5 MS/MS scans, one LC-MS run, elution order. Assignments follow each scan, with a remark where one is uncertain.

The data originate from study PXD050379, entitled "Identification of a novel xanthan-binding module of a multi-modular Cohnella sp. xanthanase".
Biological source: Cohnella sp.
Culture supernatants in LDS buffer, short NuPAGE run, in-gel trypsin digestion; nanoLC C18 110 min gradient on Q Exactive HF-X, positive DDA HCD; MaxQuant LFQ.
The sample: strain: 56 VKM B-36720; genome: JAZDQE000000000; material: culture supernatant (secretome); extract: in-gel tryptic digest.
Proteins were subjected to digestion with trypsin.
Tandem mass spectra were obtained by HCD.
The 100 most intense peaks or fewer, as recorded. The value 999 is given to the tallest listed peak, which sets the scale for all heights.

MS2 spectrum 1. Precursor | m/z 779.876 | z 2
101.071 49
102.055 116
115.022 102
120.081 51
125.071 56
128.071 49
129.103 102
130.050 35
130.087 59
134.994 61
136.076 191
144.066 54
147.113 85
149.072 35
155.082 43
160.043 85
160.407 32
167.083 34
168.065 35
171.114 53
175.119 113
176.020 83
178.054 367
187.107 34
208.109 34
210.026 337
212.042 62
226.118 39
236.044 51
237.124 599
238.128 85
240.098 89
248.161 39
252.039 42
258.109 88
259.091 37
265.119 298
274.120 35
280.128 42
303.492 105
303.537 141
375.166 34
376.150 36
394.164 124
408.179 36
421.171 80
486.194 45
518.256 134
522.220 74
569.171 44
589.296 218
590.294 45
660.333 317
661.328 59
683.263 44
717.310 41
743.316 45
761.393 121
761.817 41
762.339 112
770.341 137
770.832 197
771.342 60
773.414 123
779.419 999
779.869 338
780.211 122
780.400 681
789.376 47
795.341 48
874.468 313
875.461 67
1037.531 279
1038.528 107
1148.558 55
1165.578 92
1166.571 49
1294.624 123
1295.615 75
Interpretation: TYEQYTLAANQQ[Deamidated]K - 50%; else TYEQYTLAANQ[Deamidated]QK - 25%; else TYEQYTLAAN[Deamidated]QQK - 20%
Interpreted peaks, taking the likeliest candidate: 147.113 = y1 | 518.256 = y4 | 589.296 = y5 | 660.333 = y6 | 773.414 = y7 | 874.468 = y8 | 1037.531 = y9 | 1165.578 = y10 | 1294.624 = y11 | 265.119 = b2 | 394.164 = b3 | 522.220 = b4 | 129.103 = y1-H2O | 130.087 = y1-NH3 | 1148.558 = y10-NH3 | 376.150 = b3-H2O | 237.124 = a2 | 779.869 = parent++ | 240.098 = int. EQ-H2O | 258.109 = int. EQ | 421.171 = int. YEQ | 101.071 = Q immonium | 102.055 = E immonium | 136.076 = Y immonium | 238.128 = a2 M+1 | 590.294 = y5 M+1 | 1038.528 = y9 M+1

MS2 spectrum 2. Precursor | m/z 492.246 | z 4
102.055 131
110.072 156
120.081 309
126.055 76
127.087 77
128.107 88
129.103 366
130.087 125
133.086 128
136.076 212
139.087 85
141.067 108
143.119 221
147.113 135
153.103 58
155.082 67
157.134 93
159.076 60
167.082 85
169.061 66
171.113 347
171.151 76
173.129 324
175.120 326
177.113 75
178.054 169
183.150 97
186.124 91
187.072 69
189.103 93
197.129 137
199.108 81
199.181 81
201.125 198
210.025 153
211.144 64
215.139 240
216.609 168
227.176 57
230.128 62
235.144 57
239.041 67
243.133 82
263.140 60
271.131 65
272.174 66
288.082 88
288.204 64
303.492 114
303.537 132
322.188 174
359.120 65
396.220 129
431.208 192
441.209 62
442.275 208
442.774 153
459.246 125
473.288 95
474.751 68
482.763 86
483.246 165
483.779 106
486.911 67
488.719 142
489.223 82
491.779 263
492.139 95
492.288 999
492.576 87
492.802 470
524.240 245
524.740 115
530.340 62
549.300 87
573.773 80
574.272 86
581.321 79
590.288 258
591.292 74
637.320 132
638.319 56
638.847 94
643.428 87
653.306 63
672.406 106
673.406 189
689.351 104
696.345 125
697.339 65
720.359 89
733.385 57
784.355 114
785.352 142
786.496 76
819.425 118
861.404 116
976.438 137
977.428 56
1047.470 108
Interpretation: LEGKEYVVADGDVMHFR via the M+1 peak - 99%
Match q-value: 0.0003
Interpreted peaks: 175.120 = y1 | 322.188 = y2 | 459.246 = y3 | 230.128 = y3++ | 590.288 = y4 | 689.351 = y5 | 861.404 = y7 | 431.208 = y7++ | 976.438 = y8 | 488.719 = y8++ | 1047.470 = y9 | 524.240 = y9++ | 573.773 = y10++ | 243.133 = b2 | 720.359 = b6 | 819.425 = b7 | 215.139 = a2 | 288.082 = int. DGD | 359.120 = int. ADGD | 102.055 = E immonium | 110.072 = H immonium | 120.081 = F immonium | 136.076 = Y immonium | 489.223 = y8++ M+1 | 524.740 = y9++ M+1 | 574.272 = y10++ M+1 | 591.292 = y4 M+1

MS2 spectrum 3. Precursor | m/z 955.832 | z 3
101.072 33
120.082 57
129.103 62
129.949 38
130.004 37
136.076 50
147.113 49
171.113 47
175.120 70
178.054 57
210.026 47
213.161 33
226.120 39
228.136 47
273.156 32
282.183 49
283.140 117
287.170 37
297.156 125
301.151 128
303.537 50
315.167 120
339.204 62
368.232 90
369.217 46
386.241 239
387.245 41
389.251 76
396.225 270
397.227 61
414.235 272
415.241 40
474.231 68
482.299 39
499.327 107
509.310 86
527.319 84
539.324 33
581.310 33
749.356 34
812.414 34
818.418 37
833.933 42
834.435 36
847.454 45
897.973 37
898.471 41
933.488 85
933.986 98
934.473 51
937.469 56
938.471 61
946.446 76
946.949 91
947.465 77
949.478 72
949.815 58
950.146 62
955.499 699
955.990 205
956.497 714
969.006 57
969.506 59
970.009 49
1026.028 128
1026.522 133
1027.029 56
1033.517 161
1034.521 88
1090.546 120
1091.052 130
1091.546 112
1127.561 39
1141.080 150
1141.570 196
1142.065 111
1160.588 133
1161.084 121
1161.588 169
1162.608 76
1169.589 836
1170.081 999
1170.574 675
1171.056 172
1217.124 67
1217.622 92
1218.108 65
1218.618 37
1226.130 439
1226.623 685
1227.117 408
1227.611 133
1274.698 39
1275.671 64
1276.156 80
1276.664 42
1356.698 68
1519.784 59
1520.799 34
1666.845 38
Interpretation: LGGSVIGTENAAQFSSAIKGETLEDTIR via the M+1 peak - 99%
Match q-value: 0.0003
Interpreted peaks: 175.120 = y1 | 389.251 = y3 | 847.454 = y7 | 1033.517 = y9 | 581.310 = y10++ | 1274.698 = y11 | 1519.784 = y14 | 1666.845 = y15 | 833.933 = y15++ | 897.973 = y16++ | 933.488 = y17++ | 969.006 = y18++ | 1026.028 = y19++ | 1090.546 = y20++ | 1141.080 = y21++ | 1169.589 = y22++ | 1226.130 = y23++ | 1275.671 = y24++ | 171.113 = b2 | 228.136 = b3 | 315.167 = b4 | 414.235 = b5 | 527.319 = b6 | 1160.588 = y22-H2O++ | 1217.124 = y23-H2O++ | 297.156 = b4-H2O | 396.225 = b5-H2O | 509.310 = b6-H2O | 287.170 = a4 | 386.241 = a5 | 499.327 = a6 | 949.478 = parent-H2O+++ | 955.499 = parent+++ | 213.161 = int. VI | 301.151 = int. GGSV | 101.072 = Q immonium | 120.082 = F immonium | 387.245 = a5 M+1 | 397.227 = b5-H2O M+1 | 415.241 = b5 M+1 | 834.435 = y15++ M+1 | 898.471 = y16++ M+1 | 933.986 = y17++ M+1 | 949.815 = parent-H2O+++ M+1 | 950.146 = parent-H2O+++ M+2 | 969.506 = y18++ M+1 | 970.009 = y18++ M+2 | 1026.522 = y19++ M+1 | 1027.029 = y19++ M+2 | 1034.521 = y9 M+1 | 1091.052 = y20++ M+1 | 1091.546 = y20++ M+2 | 1161.084 = y22-H2O++ M+1 | 1161.588 = y22-H2O++ M+2 | 1170.081 = y22++ M+1 | 1170.574 = y22++ M+2 | 1217.622 = y23-H2O++ M+1 | 1226.623 = y23++ M+1 | 1227.117 = y23++ M+2 | 1227.611 = y23++ M+3 | 1520.799 = y14 M+1

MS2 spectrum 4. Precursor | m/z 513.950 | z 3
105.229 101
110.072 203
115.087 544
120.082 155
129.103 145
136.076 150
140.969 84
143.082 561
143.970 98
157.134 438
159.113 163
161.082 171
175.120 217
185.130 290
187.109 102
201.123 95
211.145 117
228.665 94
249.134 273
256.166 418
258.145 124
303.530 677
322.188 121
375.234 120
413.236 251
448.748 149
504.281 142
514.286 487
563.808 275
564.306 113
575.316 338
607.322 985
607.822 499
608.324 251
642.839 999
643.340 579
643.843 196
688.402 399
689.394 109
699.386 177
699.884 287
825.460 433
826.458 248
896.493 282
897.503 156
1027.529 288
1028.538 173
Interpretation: unassigned

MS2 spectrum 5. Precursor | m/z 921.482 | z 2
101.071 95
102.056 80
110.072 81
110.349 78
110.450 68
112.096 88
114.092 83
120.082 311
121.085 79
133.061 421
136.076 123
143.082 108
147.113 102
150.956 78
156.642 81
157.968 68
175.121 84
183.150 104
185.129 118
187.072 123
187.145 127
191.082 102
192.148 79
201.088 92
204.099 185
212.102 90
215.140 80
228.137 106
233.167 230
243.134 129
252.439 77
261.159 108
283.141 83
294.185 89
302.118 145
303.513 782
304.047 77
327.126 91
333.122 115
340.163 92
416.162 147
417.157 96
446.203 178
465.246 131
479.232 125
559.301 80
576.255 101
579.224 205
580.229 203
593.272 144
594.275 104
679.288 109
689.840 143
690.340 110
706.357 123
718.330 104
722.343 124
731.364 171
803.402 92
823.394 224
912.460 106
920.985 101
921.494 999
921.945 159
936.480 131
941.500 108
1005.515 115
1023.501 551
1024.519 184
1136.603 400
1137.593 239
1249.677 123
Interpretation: FLW[Dioxidation]NLLSLTQEGNFK - 90%
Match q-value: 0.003
Interpreted peaks: 147.113 = y1 | 294.185 = y2 | 465.246 = y4 | 722.343 = y6 | 823.394 = y7 | 936.480 = y8 | 1023.501 = y9 | 1136.603 = y10 | 1249.677 = y11 | 261.159 = b2 | 479.232 = b3 | 593.272 = b4 | 706.357 = b5 | 233.167 = a2 | 912.460 = parent-H2O++ | 446.203 = int. LW[Dioxidation]N | 101.071 = Q immonium | 102.056 = E immonium | 120.082 = F immonium | 121.085 = F immonium M+1 | 594.275 = b4 M+1